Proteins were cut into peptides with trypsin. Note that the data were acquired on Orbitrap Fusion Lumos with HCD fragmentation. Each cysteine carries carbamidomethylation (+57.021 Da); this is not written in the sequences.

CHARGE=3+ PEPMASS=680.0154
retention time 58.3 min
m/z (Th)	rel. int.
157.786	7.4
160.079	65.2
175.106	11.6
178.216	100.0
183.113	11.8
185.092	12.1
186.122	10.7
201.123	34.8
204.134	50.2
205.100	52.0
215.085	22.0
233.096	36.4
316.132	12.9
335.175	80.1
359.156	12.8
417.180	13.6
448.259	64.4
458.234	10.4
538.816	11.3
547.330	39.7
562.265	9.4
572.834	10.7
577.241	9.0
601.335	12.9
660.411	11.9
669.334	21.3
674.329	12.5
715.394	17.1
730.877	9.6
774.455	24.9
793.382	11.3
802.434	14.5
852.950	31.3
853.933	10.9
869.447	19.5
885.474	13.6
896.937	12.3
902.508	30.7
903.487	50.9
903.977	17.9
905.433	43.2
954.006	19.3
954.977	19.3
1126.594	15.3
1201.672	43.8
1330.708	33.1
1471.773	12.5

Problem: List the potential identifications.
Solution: MTTTSSVEGK[GG]QNLVIMGK (99%)

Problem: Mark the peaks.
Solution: 335.175 -> y3, 448.259 -> y4, 205.100 -> a2, 903.487 -> y16^2+, 204.134 -> y2, 1201.672 -> y10, 547.330 -> y5, 233.096 -> b2, 1330.708 -> y11, 852.950 -> y15^2+, 902.508 -> y8, 774.455 -> y7, 215.085 -> b2-18, 954.006 -> y17^2+, 715.394 -> y12^2+, 802.434 -> y14^2+, 417.180 -> b4-18, 885.474 -> y8-17, 601.335 -> y10^2+, 316.132 -> b3-18, 674.329 -> precursor-17^3+, 660.411 -> y6, 572.834 -> y9^2+, 186.122 -> y2-18

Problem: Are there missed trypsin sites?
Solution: None present.